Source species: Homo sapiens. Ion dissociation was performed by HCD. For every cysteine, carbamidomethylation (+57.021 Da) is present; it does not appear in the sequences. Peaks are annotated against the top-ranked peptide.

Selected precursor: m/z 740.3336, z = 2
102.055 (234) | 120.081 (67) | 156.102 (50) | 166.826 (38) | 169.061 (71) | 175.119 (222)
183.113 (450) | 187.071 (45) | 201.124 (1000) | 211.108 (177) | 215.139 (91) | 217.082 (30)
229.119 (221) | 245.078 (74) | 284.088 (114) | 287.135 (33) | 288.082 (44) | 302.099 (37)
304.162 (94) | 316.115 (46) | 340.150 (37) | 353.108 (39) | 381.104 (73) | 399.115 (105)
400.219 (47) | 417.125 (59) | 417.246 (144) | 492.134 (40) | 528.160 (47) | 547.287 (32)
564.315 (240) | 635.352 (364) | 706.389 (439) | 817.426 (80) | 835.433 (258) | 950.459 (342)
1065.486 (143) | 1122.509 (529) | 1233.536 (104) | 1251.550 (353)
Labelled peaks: a2 at 201.12, y10 at 1122.51, y6 at 706.39, y5 at 635.35, y11 at 1251.55, y8 at 950.46, y7 at 835.43, y4 at 564.32, a1 at 102.06, y1 at 175.12, b2 at 229.12, b2-H2O at 211.11, y3 at 417.25, y9 at 1065.49, EGD-H2O internal at 284.09, y11-H2O at 1233.54, y2 at 304.16, y7-H2O at 817.43, DE internal at 245.08, EG-H2O internal at 169.06, Imm-F at 120.08, EGDD internal at 417.13, y3-NH3 at 400.22, DEA internal at 316.12, EG internal at 187.07, GDD internal at 288.08, b3-H2O at 340.15, EGD internal at 302.10, y2-NH3 at 287.14, y4-NH3 at 547.29, DE-CO internal at 217.08
Top hit: Q[Deamidated]VEGDDEAAFLER
Confidence: 0.99
Close rivals: -
Chemical formula: C62H94N16O26
Theoretical neutral mass: 1478.6525 Da
Precursor mass error: +0.1 ppm
Intensity explained: 86%
Cleavages seen: 11 of 12
Protein match: Caldesmon (CALD1, Q05682)
Position in protein: 87-99
Observed mass: 1478.653 Da